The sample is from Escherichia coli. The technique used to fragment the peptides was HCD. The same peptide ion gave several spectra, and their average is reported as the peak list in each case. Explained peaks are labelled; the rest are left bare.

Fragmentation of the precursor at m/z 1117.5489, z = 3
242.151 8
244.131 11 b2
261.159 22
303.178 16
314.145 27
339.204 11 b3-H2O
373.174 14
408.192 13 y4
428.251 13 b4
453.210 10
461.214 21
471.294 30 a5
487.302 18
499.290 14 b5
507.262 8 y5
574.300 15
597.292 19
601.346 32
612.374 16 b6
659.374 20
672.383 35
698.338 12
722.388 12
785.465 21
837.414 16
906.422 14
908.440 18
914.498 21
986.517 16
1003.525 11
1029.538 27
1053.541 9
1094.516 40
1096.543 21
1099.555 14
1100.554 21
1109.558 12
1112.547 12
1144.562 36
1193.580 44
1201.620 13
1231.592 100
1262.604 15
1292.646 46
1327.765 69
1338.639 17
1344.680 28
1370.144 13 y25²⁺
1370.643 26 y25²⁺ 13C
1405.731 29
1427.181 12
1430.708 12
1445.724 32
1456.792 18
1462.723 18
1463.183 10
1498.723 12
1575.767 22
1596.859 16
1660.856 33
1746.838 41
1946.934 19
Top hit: DKLAAITDWTAENVHHAIQATADELEVGM[Oxidation]GK 60%